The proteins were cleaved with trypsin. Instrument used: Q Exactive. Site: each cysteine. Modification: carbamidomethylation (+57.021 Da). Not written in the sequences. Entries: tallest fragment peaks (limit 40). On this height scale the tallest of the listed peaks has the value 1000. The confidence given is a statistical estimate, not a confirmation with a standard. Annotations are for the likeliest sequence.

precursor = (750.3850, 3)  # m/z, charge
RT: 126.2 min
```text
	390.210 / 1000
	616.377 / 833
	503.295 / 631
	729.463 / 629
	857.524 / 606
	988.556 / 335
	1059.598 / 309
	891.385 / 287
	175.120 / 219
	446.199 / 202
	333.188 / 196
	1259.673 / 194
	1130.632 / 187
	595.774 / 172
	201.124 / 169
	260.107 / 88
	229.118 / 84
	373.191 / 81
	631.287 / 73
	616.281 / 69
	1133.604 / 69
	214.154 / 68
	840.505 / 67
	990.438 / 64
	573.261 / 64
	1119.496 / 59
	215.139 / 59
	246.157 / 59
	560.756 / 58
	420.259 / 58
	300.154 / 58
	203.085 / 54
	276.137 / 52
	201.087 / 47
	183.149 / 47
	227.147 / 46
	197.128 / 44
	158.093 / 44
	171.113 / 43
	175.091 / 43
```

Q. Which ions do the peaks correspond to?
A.
m/z 175.120: y1
m/z 246.157: y2
m/z 333.188: y3
m/z 390.210: y4
m/z 503.295: y5
m/z 616.377: y6
m/z 729.463: y7
m/z 857.524: y8
m/z 988.556: y9
m/z 1059.598: y10
m/z 1130.632: y11
m/z 1259.673: y12
m/z 276.137: b2
m/z 891.385: b8
m/z 446.199: b8(2+)
m/z 1119.496: b10
m/z 595.774: b11(2+)
m/z 631.287: b12(2+)
m/z 158.093: y1-NH3
m/z 840.505: y8-NH3
m/z 420.259: y8-H2O(2+)
m/z 573.261: b5-H2O
m/z 171.113: int. LG
m/z 175.091: int. AM-CO
m/z 201.087: int. EA
m/z 201.124: int. LS
m/z 203.085: int. AM
m/z 229.118: int. DL
m/z 260.107: int. MQ
m/z 300.154: int. VEA
m/z 373.191: int. MQI

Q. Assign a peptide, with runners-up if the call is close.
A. M(ox)KDLSANDVEAAMQIILGSAR
Conf.: very likely, 90%